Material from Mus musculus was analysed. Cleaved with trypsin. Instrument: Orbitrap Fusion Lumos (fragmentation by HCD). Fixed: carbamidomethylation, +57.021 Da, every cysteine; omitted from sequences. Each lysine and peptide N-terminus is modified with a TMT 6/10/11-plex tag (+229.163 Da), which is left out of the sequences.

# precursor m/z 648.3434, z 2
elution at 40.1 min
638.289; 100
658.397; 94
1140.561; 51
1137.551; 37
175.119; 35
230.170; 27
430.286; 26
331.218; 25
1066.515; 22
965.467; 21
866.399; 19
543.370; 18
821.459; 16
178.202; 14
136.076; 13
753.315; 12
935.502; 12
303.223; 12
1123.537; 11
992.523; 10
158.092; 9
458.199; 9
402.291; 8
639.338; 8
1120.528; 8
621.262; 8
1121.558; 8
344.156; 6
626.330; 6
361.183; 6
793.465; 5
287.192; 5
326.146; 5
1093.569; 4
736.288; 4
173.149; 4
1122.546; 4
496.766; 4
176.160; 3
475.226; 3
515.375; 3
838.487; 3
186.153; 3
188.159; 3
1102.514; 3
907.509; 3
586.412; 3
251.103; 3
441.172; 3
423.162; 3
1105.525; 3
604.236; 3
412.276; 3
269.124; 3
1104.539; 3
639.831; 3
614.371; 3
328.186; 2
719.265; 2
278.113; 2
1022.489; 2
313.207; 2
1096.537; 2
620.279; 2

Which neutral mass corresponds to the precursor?
1294.672 Da, which is the difference m/z − 1.00728 multiplied by 2.

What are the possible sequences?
{"TVIDYNGER": 0.99}

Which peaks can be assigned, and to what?
y5+ at 638.289, b4+ at 658.397, y1+ at 175.119, intact tag at 230.170, b2+ at 430.286, b1+ at 331.218, y8+ at 965.467, y7+ at 866.399, b3+ at 543.370, b5+ at 821.459, immonium Y at 136.076, y6+ at 753.315, b6+ at 935.502, a1+ at 303.223, b7+ at 992.523, y1-NH3+ at 158.092, y4-NH3+ at 458.199, a2+ at 402.291, precursor-H2O++ at 639.338, y5-NH3+ at 621.262, b8+ at 1121.558, y3-NH3+ at 344.156, y3+ at 361.183, a5+ at 793.465, a8+ at 1093.569, y6-NH3+ at 736.288, y4+ at 475.226, a3+ at 515.375, a6+ at 907.509, b2-H2O+ at 412.276, b8-NH3+ at 1104.539, precursor-NH3++ at 639.831, int. VID at 328.186, int. YN at 278.113, y5-H2O+ at 620.279